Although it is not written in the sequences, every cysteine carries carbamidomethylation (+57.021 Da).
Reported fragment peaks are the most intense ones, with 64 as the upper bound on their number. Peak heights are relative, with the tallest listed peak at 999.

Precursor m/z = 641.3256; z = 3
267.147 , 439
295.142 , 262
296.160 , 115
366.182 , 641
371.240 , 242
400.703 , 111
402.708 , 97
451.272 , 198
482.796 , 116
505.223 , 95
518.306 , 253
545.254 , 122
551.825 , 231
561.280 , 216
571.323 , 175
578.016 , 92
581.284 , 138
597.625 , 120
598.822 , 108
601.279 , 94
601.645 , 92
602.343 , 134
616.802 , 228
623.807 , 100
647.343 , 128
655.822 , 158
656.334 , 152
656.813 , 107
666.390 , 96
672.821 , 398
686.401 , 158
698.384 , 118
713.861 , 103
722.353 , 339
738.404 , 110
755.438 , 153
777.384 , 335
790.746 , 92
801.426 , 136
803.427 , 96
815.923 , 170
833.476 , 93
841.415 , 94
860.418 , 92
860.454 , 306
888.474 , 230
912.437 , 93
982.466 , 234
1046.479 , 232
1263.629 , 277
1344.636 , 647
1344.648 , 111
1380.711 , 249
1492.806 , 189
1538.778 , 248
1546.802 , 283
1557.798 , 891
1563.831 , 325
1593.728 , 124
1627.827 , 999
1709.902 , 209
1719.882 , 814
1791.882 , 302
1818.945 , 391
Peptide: FFALVNALDEHM[Oxidation]FPVR
ID confidence: fairly confident
Chemical formula: C90H132N22O23S | Monoisotopic mass: 1920.9556 Da | Precursor mass error: -0.3 ppm | Matched intensity: 35% | Cleavages seen: 7 of 15 | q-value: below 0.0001
Explained peaks:
  371.240 y3 +PVR
  518.306 y4 +F
  1046.479 y8
  1344.636 y11 +NAL
  672.821 y11++
  722.353 y12++ +V
  1627.827 y14 +AL
  295.142 b2 +FF
  366.182 b3 +A
  738.404 y6-CH4SO
  1538.778 y13-H2O
  1563.831 y14-CH4SO
  267.147 a2

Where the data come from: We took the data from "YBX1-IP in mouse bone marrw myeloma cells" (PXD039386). Organism(s): Mus musculus. Sample conditions: material: bone marrow myeloma cells; treatment: immunoprecipitation with anti-YBX1 antibody; extract: YBX1 immunoprecipitate, in-gel trypsin digest. The enzyme used for digestion was trypsin. Recorded with CID fragmentation (instrument: Q Exactive HF).